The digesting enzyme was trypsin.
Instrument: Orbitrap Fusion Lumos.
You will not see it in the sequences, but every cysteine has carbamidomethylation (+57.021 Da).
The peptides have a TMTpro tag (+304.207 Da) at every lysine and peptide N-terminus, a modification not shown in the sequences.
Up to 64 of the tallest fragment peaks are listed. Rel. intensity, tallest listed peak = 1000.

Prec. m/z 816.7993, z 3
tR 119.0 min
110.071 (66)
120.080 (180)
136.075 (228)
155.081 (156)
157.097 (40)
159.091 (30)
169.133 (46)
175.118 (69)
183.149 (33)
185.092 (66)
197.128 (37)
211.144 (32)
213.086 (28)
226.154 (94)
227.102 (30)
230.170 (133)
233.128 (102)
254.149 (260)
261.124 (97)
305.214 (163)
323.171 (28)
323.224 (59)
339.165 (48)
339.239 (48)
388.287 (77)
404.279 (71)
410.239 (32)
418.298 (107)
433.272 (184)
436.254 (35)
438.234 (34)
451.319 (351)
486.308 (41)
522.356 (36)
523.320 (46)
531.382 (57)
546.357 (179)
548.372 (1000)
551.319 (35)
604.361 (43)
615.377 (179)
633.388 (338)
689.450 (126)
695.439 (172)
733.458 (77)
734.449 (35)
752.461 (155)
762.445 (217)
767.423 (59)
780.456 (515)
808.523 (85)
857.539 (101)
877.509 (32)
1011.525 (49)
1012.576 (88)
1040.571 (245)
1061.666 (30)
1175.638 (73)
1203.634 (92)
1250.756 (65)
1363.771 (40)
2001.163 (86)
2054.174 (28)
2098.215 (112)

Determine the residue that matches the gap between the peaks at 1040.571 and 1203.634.
For a gap of 163.063, the match is tyrosine (Y), with residue mass 163.063.

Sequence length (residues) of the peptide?
Residues: 16.

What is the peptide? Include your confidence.
1) QLSFPYYPSPGVLFPK (secure)

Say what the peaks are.
451.319	y1 +K
548.372	y2 +P
695.439	y3 +F
808.523	y4 +L
1061.666	y7 +PGV
433.272	b1 +Q
546.357	b2 +L
633.388	b3 +S
780.456	b4 +F
877.509	b5 +P
1040.571	b6 +Y
1203.634	b7 +Y
615.377	b3-H2O
762.445	b4-H2O
752.461	a4
1012.576	a6
1175.638	a7
155.081	int PG
157.097	int GV
185.092	int PS
233.128	int PY-CO
254.149	int PGV
261.124	int PY
339.165	int PSPG
438.234	int PSPGV
551.319	int PSPGVL
120.080	imm. F
136.075	imm. Y
305.214	cleaved tag

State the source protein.
Heterochromatin protein 1-binding protein 3 (Hp1bp3, Q3TEA8), residues 410 to 425.

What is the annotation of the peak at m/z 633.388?
m/z 633.388: b3, the first 3 residues (QLS), charge 1+.